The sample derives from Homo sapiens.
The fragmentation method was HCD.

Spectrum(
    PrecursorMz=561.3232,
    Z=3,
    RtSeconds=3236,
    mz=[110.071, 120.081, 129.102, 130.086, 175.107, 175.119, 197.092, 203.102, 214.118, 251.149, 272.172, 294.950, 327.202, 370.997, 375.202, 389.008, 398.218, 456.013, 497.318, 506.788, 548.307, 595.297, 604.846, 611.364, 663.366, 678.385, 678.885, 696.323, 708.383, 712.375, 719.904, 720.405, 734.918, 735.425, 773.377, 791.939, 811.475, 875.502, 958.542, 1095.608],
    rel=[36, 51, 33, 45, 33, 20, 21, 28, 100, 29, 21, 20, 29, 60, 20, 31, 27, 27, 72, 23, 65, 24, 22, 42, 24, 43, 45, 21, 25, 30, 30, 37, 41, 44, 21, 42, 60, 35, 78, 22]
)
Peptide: VNLFLHFTVNPKPR
Certainty: high, 99%
Could also be: none
Formula: C80H124N22O18 | Precursor error: +0.8 ppm | Bonds covered: 11 of 13 | From protein: BTB/POZ domain-containing protein 1 (BTBD1, Q9H0C5) | Protein positions: 301-314 | Taxon: Homo sapiens | Measured neutral mass: 1680.948 Da | Order taken from the database: T8-V9, P11-K12
Annotation: 175.119 y1; 272.172 y2; 497.318 y4; 611.364 y5; 811.475 y7; 958.542 y8; 1095.608 y9; 548.307 y9^2; 604.846 y10^2; 678.385 y11^2; 734.918 y12^2; 791.939 y13^2; 214.118 b2; 327.202 b3; 197.092 b2-NH3; 251.149 int LH; 375.202 int NLF; 398.218 int FLH; 110.071 Imm-H; 120.081 Imm-F; 678.885 y11^2 isotope; 735.425 y12^2 isotope